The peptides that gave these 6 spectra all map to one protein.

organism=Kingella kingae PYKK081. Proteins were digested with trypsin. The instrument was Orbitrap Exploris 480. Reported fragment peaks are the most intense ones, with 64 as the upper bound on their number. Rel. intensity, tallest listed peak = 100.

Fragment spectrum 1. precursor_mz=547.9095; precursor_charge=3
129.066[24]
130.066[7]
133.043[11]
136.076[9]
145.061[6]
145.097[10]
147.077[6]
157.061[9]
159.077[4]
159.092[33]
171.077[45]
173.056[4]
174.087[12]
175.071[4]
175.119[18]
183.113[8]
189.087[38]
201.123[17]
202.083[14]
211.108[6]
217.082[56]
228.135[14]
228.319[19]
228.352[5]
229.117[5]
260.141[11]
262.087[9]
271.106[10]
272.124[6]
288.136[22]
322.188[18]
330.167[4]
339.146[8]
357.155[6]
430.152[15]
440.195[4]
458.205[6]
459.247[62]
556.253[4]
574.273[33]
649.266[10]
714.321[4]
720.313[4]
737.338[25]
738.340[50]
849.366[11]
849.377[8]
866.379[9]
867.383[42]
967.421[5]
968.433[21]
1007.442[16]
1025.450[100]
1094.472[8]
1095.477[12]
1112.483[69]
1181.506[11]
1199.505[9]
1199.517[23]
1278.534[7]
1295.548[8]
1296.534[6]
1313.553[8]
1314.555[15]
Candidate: TDLNSSGTEYDHFR, high, 99%
Ions assigned:
Y immonium: 136.076
y1: 175.119
a2: 189.087
b2: 217.082
y2: 322.188
b3: 330.167
y3: 459.247
y4: 574.273
y5-NH3: 720.313
y5: 737.338
y6: 866.379
y7: 967.421

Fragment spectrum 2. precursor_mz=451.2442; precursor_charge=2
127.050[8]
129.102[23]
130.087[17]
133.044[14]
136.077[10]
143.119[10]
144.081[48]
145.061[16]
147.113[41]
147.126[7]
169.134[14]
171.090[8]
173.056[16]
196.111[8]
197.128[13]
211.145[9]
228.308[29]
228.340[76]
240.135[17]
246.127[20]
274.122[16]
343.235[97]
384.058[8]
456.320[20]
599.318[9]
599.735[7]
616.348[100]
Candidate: DGLC[Carbamidomethyl]LPVK, high, 99%
Ions assigned:
y1-H2O: 129.102
y1-NH3: 130.087
C(cam) immonium: 133.044
a2: 145.061
y1: 147.113
internal PV-CO: 169.134
b2: 173.056
internal PV: 197.128
internal LP: 211.145
internal LC[Carbamidomethyl]-CO: 246.127
internal LC[Carbamidomethyl]: 274.122
y3: 343.235
y4: 456.320
y5-NH3: 599.318
y5: 616.348

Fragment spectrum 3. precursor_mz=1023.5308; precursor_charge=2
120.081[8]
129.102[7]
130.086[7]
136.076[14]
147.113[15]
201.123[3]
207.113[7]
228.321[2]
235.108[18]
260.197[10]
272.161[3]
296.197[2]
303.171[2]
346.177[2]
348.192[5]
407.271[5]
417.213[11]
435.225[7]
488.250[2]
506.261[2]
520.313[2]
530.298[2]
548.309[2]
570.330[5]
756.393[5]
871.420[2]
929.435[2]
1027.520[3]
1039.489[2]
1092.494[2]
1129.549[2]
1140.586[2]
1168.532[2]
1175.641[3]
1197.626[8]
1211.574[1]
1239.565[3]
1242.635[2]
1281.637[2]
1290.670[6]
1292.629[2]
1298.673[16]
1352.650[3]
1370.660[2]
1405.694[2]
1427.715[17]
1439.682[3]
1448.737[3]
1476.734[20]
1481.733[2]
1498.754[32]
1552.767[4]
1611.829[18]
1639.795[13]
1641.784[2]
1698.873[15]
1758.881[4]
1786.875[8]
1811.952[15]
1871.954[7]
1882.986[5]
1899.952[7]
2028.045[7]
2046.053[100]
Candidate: YALSLAETGLRDGEYFIK, high, 99%
Ions assigned:
F immonium: 120.081
y1-H2O: 129.102
y1-NH3: 130.086
Y immonium: 136.076
y1: 147.113
internal LS: 201.123
a2: 207.113
b2: 235.108
y2: 260.197
internal ALS: 272.161
b3: 348.192
b4-H2O: 417.213
b4: 435.225
a5: 520.313
b5-H2O: 530.298
b5: 548.309
y4: 570.330
y6: 756.393
y7: 871.420
y8: 1027.520
b11: 1175.641
y10: 1197.626
y11-NH3: 1281.637
b12: 1290.670
y11: 1298.673
y12: 1427.715
a14: 1448.737
b14: 1476.734
y13-NH3: 1481.733
y13: 1498.754
y14: 1611.829
b15: 1639.795
y15: 1698.873
a16: 1758.881
b16: 1786.875
y16: 1811.952
a17: 1871.954
y17: 1882.986
b17: 1899.952
precursor: 2046.053

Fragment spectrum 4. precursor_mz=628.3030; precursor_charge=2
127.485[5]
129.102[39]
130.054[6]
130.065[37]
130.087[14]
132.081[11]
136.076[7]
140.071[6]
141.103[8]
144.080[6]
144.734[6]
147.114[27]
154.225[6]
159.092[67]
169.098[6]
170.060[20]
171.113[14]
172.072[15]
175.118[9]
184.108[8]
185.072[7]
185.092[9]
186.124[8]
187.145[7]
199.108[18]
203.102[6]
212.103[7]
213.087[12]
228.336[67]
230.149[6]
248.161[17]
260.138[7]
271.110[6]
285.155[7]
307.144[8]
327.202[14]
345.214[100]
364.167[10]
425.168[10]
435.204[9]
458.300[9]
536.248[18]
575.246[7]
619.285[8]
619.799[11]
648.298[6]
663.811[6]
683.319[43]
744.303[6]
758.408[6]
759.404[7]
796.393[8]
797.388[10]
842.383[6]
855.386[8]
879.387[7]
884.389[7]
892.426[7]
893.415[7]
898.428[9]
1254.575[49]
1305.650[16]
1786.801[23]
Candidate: QTETIFTAGC[Carbamidomethyl]K, high, 99%
Ions assigned:
y1-H2O: 129.102
y1-NH3: 130.087
y1: 147.114
b2-H2O: 212.103
b2-NH3: 213.087
y2: 307.144
y3: 364.167
y4: 435.204
y5: 536.248
precursor-NH3²⁺: 619.799
y6: 683.319
y7: 796.393

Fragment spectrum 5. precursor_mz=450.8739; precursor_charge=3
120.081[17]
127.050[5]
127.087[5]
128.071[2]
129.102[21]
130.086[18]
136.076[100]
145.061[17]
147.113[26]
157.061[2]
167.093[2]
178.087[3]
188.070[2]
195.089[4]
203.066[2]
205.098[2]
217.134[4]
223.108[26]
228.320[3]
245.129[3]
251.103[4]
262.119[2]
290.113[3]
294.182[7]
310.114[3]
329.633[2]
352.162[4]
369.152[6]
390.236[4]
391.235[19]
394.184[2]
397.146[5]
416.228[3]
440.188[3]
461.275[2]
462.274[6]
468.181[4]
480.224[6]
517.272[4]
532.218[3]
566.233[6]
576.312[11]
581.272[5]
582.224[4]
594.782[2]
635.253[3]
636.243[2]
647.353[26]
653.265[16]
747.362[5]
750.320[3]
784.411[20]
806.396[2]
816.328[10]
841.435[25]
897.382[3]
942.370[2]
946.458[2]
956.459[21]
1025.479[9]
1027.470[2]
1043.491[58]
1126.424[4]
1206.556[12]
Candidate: GSYSDGHANAPFK, high, 99%
Ions assigned:
F immonium: 120.081
b2-H2O: 127.050
y1-H2O: 129.102
y1-NH3: 130.086
Y immonium: 136.076
b2: 145.061
y1: 147.113
internal GH-CO: 167.093
internal GH: 195.089
internal SD: 203.066
internal PF-CO: 217.134
internal SY-CO: 223.108
internal PF: 245.129
internal SY: 251.103
b3-H2O: 290.113
y2: 294.182
internal DGH: 310.114
y3: 391.235
internal HANA: 394.184
internal SDGH: 397.146
y4: 462.274
y5: 576.312
y11-H2O²⁺: 594.782
y6: 647.353
y7: 784.411
y8: 841.435
b10-H2O: 942.370
y9: 956.459
y10-H2O: 1025.479
y10: 1043.491
y11: 1206.556

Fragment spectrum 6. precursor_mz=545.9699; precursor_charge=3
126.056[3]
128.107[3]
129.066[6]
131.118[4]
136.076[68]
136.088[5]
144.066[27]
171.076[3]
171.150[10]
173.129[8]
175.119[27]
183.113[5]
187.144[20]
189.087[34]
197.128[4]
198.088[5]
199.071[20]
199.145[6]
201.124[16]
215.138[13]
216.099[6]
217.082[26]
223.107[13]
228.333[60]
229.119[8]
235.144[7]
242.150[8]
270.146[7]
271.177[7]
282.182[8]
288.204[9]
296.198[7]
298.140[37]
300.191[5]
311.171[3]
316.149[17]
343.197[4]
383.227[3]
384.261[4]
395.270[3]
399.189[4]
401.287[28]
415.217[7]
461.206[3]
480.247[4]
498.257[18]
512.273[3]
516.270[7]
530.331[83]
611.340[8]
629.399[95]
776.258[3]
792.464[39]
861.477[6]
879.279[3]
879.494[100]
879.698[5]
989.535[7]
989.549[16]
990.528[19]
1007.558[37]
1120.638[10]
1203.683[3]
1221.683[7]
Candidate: DTVVTLQSYVELLR, high, 99%
Ions assigned:
Y immonium: 136.076
internal VV-CO: 171.150
internal TV-CO: 173.129
y1: 175.119
internal TV-H2O: 183.113
internal TL-CO: 187.144
a2: 189.087
internal TL-H2O: 197.128
internal QS-H2O: 198.088
b2-H2O: 199.071
internal VV: 199.145
internal TV: 201.124
internal TL: 215.138
internal QS: 216.099
b2: 217.082
internal VE: 229.119
internal LQ: 242.150
y2-NH3: 271.177
internal TVV-H2O: 282.182
y2: 288.204
b3-H2O: 298.140
internal TVV: 300.191
b3: 316.149
internal TLQ: 343.197
y3-NH3: 384.261
y3: 401.287
b4: 415.217
b5-H2O: 498.257
b5: 516.270
y4: 530.331
y10²⁺: 611.340
y5: 629.399
y6: 792.464
y7-H2O: 861.477
y7: 879.494
y8-H2O: 989.535
y8-NH3: 990.528
y8: 1007.558
y9: 1120.638
y10-H2O: 1203.683
y10: 1221.683

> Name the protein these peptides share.
Tfp pilus assembly protein PilX (NCTC10529_01296, A0AAX2J3V8).

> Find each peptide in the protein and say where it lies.
YALSLAETGLRDGEYFIK (51-68), QTETIFTAGCK (74-84), DGLCLPVK (85-92), GSYSDGHANAPFK (93-105), TDLNSSGTEYDHFR (165-178), DTVVTLQSYVELLR (189-202).

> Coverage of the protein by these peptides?
78 of the 202 residues, or 39%.